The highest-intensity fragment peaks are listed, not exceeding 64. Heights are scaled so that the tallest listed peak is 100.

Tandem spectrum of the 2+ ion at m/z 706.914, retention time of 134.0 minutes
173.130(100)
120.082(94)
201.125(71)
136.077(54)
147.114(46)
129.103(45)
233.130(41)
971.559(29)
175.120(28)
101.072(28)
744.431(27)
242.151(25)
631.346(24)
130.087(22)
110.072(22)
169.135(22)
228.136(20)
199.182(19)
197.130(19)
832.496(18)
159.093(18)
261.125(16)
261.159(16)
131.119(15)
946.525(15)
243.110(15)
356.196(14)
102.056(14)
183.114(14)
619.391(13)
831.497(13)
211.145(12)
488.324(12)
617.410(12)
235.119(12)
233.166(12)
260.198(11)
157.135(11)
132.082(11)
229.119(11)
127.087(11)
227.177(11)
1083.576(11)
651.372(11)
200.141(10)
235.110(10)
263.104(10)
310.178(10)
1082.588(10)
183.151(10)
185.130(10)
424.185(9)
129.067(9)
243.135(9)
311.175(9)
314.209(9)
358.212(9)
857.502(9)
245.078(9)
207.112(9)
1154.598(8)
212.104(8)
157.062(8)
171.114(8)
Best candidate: SILQNIINQELK 0.99
Mods: none | Intensity explained: 37% | Bonds covered: 7 of 11 | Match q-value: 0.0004 | Protein match: Large ribosomal subunit protein mL50 (CAALFM_C112280CA, Q5A3N5) | Position in protein: 105-116 | Precursor neutral mass: 1411.813 Da
Peak identities:
mz,ion
147.11,y1
260.20,y2
631.35,y5
744.43,y6
971.56,y8
201.13,b2
314.21,b3
129.10,y1-H2O
130.09,y1-NH3
1082.59,y9-NH3
183.11,b2-H2O
173.13,a2
356.20,LQN internal
101.07,imm. Q
102.06,imm. E

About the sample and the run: The sample was sourced from Candida albicans. Sample details: material: isolated mitochondria; extract: FASP trypsin digest. Protease for the digest: trypsin. Note that the data were acquired on LTQ Orbitrap Elite with HCD fragmentation.